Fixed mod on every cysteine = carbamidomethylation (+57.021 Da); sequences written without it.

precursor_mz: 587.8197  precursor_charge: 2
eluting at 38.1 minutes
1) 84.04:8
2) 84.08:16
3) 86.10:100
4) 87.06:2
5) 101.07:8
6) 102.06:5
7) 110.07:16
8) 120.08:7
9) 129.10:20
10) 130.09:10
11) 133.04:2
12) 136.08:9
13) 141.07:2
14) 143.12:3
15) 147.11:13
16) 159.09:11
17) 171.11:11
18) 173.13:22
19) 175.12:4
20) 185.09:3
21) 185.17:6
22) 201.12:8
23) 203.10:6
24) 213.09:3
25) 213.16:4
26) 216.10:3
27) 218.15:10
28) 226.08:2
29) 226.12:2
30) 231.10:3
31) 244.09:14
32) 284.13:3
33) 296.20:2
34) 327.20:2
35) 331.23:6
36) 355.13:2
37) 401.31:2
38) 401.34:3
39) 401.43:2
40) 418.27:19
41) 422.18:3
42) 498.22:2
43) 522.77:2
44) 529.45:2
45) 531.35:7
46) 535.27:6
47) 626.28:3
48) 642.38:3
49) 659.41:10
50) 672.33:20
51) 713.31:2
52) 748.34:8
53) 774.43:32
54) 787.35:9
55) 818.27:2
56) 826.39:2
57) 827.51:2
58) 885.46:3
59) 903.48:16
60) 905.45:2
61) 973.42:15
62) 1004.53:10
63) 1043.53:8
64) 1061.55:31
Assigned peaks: 147.11 y1 +K | 218.15 y2 +A | 331.23 y3 +L | 418.27 y4 +S | 531.35 y5 +L | 659.41 y6 +Q | 774.43 y7 +D | 903.48 y8 +E | 1004.53 y9 +T | 1061.55 y10 +G | 171.11 b2 +IG | 129.10 y1-H2O | 130.09 y1-NH3 | 201.12 y2-NH3 | 642.38 y6-NH3 | 885.46 y8-H2O | 1043.53 y10-H2O | 498.22 b5-H2O | 626.28 b6-H2O | 826.39 b8-H2O | 143.12 a2 | 203.10 internal-TE-CO | 213.09 internal-TE-H2O | 216.10 internal-DQ-CO | 231.10 internal-TE | 244.09 internal-DQ | 84.04 imm. E-H2O | 84.08 imm. K-NH3 | 86.10 imm. L/I | 101.07 imm. Q | 102.06 imm. E
Sequence: IGTEDQLSLAK (prob. 0.99)
Calculated mass: 1173.6241 Da; Explained intensity: 68%; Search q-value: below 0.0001; Protein: P53 inducible protein-related (A0A3Q0KQ23); Protein positions: 1142-1152; Protein's organism: Schistosoma mansoni; Neutral mass: 1173.625 Da; Residues whose order the peaks leave open: none

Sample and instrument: The sample was taken from Schistosoma mansoni. Digestion protease: trypsin.